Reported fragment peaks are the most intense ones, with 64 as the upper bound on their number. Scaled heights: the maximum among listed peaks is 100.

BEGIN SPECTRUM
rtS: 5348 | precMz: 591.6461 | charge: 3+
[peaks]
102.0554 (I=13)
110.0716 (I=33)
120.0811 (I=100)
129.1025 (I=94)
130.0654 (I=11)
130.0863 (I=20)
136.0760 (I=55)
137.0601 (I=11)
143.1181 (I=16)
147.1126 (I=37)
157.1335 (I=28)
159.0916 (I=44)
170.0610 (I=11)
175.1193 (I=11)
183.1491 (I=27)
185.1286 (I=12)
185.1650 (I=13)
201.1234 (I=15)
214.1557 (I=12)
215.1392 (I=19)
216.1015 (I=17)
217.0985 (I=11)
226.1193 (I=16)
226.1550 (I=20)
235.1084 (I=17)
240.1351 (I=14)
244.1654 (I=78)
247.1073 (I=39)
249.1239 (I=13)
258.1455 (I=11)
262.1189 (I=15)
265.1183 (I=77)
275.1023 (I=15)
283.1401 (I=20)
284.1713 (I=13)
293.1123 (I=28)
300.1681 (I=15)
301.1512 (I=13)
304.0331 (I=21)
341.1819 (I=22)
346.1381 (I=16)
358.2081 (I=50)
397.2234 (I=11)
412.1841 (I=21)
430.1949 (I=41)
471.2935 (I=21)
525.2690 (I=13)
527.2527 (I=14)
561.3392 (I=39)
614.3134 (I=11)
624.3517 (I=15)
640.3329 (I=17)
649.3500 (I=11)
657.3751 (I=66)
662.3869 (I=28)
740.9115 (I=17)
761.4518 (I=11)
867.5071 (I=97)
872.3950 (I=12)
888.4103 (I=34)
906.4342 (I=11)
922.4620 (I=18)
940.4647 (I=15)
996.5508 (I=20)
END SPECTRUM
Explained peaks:
  147.1126 y1
  244.1654 y2
  358.2081 y3
  471.2935 y4
  657.3751 y5
  867.5071 y7
  996.5508 y8
  740.9115 y13 2+
  293.1123 b2
  129.1025 y1-H2O
  130.0863 y1-NH3
  226.1550 y2-H2O
  341.1819 y3-NH3
  275.1023 b2-H2O
  346.1381 b3-H2O
  888.4103 b8-H2O
  102.0554 a1
  265.1183 a2
  157.1335 internal AI-CO
  185.1286 internal AI
  235.1084 internal YA
  240.1351 internal KE-H2O
  258.1455 internal KE
  300.1681 internal IW
  301.1512 internal GDK
  397.2234 internal PIW
  430.1949 internal GDKE
  624.3517 internal PIWIN
  136.0760 Imm-Y
  159.0916 Imm-W
Candidate sequences:
1) EYAIGDKEPIWINPK: 0.99
Molecular formula: C83H125N19O24; Error: +1.1 ppm; Share of listed intensity explained: 60%; Protein match: Biotin sulfoxide reductase (bisC, A0AAI8MPH3); Residues: 708-722

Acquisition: The sample was sourced from Helicobacter cinaedi CCUG 18818 = ATCC BAA-847. Bacterial cells lysed in SDS/urea, reduced with DTT, alkylated with iodoacetamide, trypsin digested, StageTip desalted; nanoLC on 50 cm C18 column, Q Exactive HF-X DDA top-15 HCD; Mascot and X! Tandem search. The sample: strain: ATCC BAA-847. Digestion was done with trypsin.